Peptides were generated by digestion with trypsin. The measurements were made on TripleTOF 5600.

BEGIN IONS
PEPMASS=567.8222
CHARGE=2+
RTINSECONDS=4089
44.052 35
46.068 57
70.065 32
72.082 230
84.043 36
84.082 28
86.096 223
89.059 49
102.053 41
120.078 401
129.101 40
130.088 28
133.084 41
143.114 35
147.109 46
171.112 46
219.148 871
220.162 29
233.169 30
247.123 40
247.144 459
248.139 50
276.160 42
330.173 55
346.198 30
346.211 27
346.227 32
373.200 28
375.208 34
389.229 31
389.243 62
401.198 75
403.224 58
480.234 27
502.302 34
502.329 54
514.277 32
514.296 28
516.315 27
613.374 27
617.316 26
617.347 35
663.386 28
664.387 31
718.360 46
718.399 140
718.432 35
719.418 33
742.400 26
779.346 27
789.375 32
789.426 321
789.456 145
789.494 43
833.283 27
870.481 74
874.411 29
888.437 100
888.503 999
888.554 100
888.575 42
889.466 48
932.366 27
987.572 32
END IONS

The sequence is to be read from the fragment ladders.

The neutral mass of the precursor (m/z 567.8222, 2+) is 1133.630 Da.

The y-ion series, read from the C-terminus, with a start of 19.018 (water plus a proton):
y1 147.109: +128.091 = K
y2 276.160: +129.051 = E
y3 389.243: +113.083 = L/I
y4 502.329: +113.086 = L/I
y5 617.347: +115.018 = D
y6 718.399: +101.052 = T
y7 789.426: +71.027 = A
y8 888.503: +99.077 = V
y9 987.572: +99.069 = V
Between the last y ion and the whole peptide (MH+): 147.07 = F

b ladder, starting at 1.007 for a proton, read from the N-terminus:
b2 247.144: +246.137 = a gap, perhaps F + V
b3 346.211: +99.067 = V

Peptide: FVVATDLLEK | calculated mass: 1133.633 Da. The ladders do not distinguish L from I.

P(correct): 0.99
Fragment annotation:
- y1 +K, 147.109
- y2 +E, 276.160
- y3 +L, 389.243
- y4 +L, 502.329
- y5 +D, 617.347
- y6 +T, 718.399
- y7 +A, 789.426
- y8 +V, 888.503
- y9 +V, 987.572
- b2 +FV, 247.144
- b3 +V, 346.211
- y1-18, 129.101
- y1-17, 130.088
- y8-18, 870.481
- a2, 219.148
- int VA-28, 143.114
- int VA, 171.112
- int ATDL, 401.198
- V immonium, 72.082
- E-18 immonium, 84.043
- K-17 immonium, 84.082
- L/I immonium, 86.096
- E immonium, 102.053
- F immonium, 120.078